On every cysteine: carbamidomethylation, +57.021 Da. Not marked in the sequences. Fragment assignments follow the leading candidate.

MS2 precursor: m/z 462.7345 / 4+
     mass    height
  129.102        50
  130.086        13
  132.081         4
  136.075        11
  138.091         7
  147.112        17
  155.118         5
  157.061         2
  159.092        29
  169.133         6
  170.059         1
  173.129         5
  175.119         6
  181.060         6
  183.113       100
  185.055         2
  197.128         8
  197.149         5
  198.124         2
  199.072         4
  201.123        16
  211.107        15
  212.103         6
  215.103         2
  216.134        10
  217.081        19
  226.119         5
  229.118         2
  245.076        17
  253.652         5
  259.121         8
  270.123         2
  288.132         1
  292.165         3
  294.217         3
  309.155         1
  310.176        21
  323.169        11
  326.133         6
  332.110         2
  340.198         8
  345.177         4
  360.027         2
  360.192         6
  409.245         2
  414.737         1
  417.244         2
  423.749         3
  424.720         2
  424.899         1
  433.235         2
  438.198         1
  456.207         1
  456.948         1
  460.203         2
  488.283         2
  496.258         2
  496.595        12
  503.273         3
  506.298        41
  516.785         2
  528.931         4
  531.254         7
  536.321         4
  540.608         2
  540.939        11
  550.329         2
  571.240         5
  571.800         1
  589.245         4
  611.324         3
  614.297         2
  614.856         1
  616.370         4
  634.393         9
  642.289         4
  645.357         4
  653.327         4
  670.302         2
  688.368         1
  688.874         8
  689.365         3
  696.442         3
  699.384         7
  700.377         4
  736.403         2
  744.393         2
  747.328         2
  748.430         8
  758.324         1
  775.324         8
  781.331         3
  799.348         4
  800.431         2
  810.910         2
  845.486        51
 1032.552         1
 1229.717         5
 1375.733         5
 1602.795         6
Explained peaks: y1 +K at 147.112, y2 +Y at 310.176, y3 +V at 409.245, y4 +P at 506.298, y4^2+ at 253.652, y5 +K at 634.393, y6 +N at 748.430, y7 +P at 845.486, y11 at 1375.733, y11^2+ at 688.368, y13^3+ +DE at 540.608, b2 +EV at 229.118, y1-H2O at 129.102, y1-NH3 at 130.086, y2-H2O at 292.165, y4-H2O at 488.283, y7-NH3^2+ at 414.737, y9-H2O^2+ at 571.800, y13-NH3 at 1602.795, b2-H2O at 211.107, b3-H2O at 326.133, b6-H2O at 670.302, b7-H2O at 799.348, a2 at 201.123, internal DES at 332.110, internal PNK at 340.198, internal ESK at 345.177, internal PVY at 360.192, internal DESK at 460.203, internal SKEW at 531.254, internal PNKPV at 536.321, internal PNKPVY at 699.384, immonium Y at 136.075, immonium W at 159.092
Match: EVDESKEWPNKPVYK
Match probability: 99%
Error: -0.7 ppm | Matched intensity: 49% | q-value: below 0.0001 | Species: Sordaria macrospora | Precursor neutral mass: 1846.909 Da

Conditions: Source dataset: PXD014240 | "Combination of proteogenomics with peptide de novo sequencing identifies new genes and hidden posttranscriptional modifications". In terms of species, the sample is from Sordaria macrospora. Recorded for this sample: strain: R19027 (wild type); genotype: wild type; genome: PRJNA391581; material: mycelium; time: 7 days; medium: BMM liquid medium; method: trypsin digestion, pH 8. Enzyme: trypsin.